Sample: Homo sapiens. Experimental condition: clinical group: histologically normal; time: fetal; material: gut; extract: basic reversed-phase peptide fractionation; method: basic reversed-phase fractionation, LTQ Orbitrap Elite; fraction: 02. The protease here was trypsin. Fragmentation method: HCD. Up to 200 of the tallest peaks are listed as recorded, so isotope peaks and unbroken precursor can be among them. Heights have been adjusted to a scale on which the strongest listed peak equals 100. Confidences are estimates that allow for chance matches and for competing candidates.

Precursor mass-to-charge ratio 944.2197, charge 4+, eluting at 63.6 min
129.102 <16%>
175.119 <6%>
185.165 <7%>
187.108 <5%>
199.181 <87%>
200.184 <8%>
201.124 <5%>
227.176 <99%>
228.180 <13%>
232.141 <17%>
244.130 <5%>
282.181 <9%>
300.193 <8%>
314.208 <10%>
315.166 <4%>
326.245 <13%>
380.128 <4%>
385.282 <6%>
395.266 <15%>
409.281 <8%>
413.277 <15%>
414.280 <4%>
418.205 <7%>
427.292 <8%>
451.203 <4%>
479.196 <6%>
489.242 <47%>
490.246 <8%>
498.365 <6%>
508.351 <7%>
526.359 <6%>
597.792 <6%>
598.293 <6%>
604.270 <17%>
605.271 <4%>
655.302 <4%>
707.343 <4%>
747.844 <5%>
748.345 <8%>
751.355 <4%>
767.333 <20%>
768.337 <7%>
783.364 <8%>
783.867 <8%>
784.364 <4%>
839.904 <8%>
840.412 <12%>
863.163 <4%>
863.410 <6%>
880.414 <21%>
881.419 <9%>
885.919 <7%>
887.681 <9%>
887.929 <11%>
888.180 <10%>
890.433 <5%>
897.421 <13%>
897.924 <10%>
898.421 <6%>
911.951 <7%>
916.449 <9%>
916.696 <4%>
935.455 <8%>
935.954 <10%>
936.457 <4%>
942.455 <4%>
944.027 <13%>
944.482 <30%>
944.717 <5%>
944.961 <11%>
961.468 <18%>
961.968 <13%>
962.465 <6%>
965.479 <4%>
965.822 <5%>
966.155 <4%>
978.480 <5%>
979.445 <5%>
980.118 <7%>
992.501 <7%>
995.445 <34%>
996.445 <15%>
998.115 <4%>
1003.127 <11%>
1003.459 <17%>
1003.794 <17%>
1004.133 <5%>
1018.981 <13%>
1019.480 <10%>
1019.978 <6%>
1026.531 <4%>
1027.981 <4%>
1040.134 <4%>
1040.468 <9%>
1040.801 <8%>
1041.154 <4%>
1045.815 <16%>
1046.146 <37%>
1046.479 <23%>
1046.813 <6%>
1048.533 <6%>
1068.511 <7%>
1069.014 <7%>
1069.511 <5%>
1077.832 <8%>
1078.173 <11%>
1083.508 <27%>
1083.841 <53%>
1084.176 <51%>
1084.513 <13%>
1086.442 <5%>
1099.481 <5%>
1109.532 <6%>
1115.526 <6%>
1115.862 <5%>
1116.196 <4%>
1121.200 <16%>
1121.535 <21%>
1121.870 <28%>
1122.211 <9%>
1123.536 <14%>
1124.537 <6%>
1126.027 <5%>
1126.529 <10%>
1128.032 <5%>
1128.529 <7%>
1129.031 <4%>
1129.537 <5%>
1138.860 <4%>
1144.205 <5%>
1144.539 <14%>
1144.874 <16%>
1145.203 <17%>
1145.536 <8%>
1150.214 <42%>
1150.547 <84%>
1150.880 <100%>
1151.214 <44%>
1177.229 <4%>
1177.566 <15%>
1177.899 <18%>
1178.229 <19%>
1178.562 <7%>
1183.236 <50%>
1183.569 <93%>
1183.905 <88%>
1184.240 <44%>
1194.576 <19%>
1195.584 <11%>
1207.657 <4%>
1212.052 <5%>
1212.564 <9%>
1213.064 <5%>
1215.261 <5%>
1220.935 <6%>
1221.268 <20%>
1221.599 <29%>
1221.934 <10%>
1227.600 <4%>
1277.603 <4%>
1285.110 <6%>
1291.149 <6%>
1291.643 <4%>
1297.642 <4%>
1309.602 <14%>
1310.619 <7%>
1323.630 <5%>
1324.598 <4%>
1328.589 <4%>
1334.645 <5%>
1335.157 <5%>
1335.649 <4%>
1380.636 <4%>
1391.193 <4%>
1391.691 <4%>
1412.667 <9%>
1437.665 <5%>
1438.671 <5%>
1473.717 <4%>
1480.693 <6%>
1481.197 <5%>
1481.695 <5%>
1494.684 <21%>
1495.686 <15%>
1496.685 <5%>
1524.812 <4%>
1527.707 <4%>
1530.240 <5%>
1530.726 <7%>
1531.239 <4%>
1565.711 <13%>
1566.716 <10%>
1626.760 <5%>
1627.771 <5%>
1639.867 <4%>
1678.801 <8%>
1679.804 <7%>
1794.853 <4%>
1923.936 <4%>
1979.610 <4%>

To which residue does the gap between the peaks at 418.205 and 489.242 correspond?
The peaks are 71.037 apart, matching alanine (A) with residue mass 71.037.

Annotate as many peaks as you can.
175.119 [y1], 232.141 [y2], 418.205 [y4], 489.242 [y5], 604.270 [y6], 767.333 [y7], 880.414 [y8], 995.445 [y9], 1123.536 [y10], 1194.576 [y11], 597.792 [y11++], 1309.602 [y12], 655.302 [y12++], 1437.665 [y13], 1494.684 [y14], 747.844 [y14++], 1565.711 [y15], 783.364 [y15++], 1678.801 [y16], 839.904 [y16++], 897.421 [y17++], 961.468 [y18++], 1018.981 [y19++], 1068.511 [y20++], 1126.027 [y21++], 1212.052 [y23++], 979.445 [y27+++], 1003.127 [y28+++], 1045.815 [y29+++], 1083.508 [y30+++], 1121.200 [y31+++], 1150.214 [y32+++], 1183.236 [y33+++], 887.681 [y33++++], 1220.935 [y34+++], 227.176 [b2], 326.245 [b3], 413.277 [b4], 526.359 [b5], 1048.533 [b19++], 1324.598 [y25-H2O++], 395.266 [b4-H2O], 508.351 [b5-H2O], 199.181 [a2], 385.282 [a4], 498.365 [a5], 187.108 [internal VS], 201.124 [internal SL], 244.130 [internal DK], 282.181 [internal LVS-H2O], 300.193 [internal LVS], 314.208 [internal SLL], 315.166 [internal DAK], 200.184 [a2 M+1], 228.180 [b2 M+1], 414.280 [b4 M+1], 490.246 [y5 M+1], 598.293 [y11++ M+1], 605.271 [y6 M+1], 748.345 [y14++ M+1], 768.337 [y7 M+1], 783.867 [y15++ M+1], 784.364 [y15++ M+2], 840.412 [y16++ M+1], 881.419 [y8 M+1], 887.929 [y33++++ M+1], 888.180 [y33++++ M+2], 897.924 [y17++ M+1], 898.421 [y17++ M+2], 961.968 [y18++ M+1], 962.465 [y18++ M+2], 996.445 [y9 M+1], 1003.459 [y28+++ M+1], 1003.794 [y28+++ M+2], 1004.133 [y28+++ M+3], 1019.480 [y19++ M+1], 1019.978 [y19++ M+2], 1046.146 [y29+++ M+1], 1046.479 [y29+++ M+2], 1046.813 [y29+++ M+3], 1069.014 [y20++ M+1], 1069.511 [y20++ M+2], 1083.841 [y30+++ M+1], 1084.176 [y30+++ M+2], 1084.513 [y30+++ M+3], 1121.535 [y31+++ M+1], 1121.870 [y31+++ M+2], 1122.211 [y31+++ M+3], 1124.537 [y10 M+1], 1126.529 [y21++ M+1], 1150.547 [y32+++ M+1], 1150.880 [y32+++ M+2], 1151.214 [y32+++ M+3], 1183.569 [y33+++ M+1], 1183.905 [y33+++ M+2], 1184.240 [y33+++ M+3], 1195.584 [y11 M+1], 1212.564 [y23++ M+1], 1213.064 [y23++ M+2], 1221.268 [y34+++ M+1], 1221.599 [y34+++ M+2], 1221.934 [y34+++ M+3], 1438.671 [y13 M+1], 1495.686 [y14 M+1], 1496.685 [y14 M+2], 1566.716 [y15 M+1], 1679.804 [y16 M+1]

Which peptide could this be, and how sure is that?
ILVSLLQANRNEGDDVDKDLAGQDAKDLYDAGEGR
Match confidence: confident, 99%
Next best: none in contention